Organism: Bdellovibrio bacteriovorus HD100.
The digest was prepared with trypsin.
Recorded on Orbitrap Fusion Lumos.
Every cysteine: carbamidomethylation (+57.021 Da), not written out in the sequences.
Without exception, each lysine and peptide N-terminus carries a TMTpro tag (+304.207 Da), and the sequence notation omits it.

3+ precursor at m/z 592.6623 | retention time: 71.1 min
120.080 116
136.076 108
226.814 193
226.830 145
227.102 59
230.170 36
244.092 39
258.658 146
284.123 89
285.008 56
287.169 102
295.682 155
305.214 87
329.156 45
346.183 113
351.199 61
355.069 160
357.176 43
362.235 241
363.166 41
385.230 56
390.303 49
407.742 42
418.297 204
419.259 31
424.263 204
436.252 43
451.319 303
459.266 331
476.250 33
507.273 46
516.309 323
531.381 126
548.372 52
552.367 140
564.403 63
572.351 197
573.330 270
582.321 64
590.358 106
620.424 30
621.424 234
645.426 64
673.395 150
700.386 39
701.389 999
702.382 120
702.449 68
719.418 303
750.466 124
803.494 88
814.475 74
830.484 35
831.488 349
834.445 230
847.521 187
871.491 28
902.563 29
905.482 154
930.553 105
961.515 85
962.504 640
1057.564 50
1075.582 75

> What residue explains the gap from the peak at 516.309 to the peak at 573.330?
Spacing 57.021 -> glycine (G), residue mass 57.021.

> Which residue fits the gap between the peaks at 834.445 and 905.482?
Subtraction gives 71.037, which matches the residue mass of alanine (A) (71.037).

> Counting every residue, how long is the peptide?
15 residues long.

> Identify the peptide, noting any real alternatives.
GPGGQIGADFIINGR, 0.99

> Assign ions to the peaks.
[(120.080, "imm F"), (244.092, "int GAD"), (305.214, "whole tag"), (329.156, "y3-NH3"), (346.183, "y3"), (357.176, "int IGAD"), (362.235, "b1"), (459.266, "y4"), (516.309, "b3"), (572.351, "y5"), (573.330, "b4"), (673.395, "a5"), (701.389, "b5"), (719.418, "y6"), (814.475, "b6"), (834.445, "y7"), (871.491, "b7"), (905.482, "y8"), (962.504, "y9"), (1057.564, "b9"), (1075.582, "y10")]

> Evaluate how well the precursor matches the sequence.
The m/z should be 592.6623 in theory, so the error is 0.0 ppm.

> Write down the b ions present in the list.
b1, b3, b4, b5, b6, b7 and b9.

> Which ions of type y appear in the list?
y3, y4, y5, y6, y7, y8, y9 and y10.

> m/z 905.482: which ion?
The peak at m/z 905.482 comes from y8, that is, the last 8 residues (ADFIINGR), charge 1+.